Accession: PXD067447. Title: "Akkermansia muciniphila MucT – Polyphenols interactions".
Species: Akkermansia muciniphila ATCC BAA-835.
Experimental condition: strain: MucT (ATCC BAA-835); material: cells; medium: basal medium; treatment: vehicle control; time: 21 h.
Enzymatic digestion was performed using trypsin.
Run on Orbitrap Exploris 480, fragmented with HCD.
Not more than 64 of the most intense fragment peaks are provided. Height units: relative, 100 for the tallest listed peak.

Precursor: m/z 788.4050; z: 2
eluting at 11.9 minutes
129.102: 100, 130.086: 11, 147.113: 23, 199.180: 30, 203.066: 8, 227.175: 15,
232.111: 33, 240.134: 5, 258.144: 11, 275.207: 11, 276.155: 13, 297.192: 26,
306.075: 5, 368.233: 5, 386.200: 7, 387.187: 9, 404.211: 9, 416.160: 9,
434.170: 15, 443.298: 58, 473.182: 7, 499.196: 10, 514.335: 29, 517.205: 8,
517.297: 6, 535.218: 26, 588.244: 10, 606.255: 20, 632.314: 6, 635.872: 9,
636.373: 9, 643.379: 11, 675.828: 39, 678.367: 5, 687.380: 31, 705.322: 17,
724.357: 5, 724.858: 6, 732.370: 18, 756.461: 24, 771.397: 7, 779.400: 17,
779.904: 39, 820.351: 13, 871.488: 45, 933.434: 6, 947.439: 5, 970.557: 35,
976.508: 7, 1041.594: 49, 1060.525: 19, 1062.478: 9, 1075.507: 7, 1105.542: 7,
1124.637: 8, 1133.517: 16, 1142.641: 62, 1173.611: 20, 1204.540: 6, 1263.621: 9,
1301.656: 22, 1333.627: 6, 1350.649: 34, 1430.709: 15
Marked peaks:
ion	m/z
y1-H2O	129.102
y1-NH3	130.086
y1	147.113
b2	203.066
internal CK	232.111
internal APA	240.134
y2	275.207
internal PAK	297.192
b3	306.075
internal TAVD	387.187
b4-H2O	416.160
b4	434.170
y4	443.298
y5	514.335
b5-H2O	517.205
b5	535.218
b6-H2O	588.244
b6	606.255
y12^2	635.872
y12^2 M+1	636.373
y6	643.379
y13-H2O^2	678.367
y13^2	687.380
b7	705.322
y7	756.461
precursor-H2O^2	779.400
b8	820.351
y8	871.488
b9	933.434
y9	970.557
y10	1041.594
b10	1062.478
y11-H2O	1124.637
b11	1133.517
y11	1142.641
Proposed peptide: SDCKTAVDLEAPAKK, very high, 99%
Modifications: none
Error: -1.2 ppm
Intensity explained: 66%
Backbone bonds with an ion: 12 of 14
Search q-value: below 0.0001
Residues whose order the peaks leave open: S1-D2, P12-A13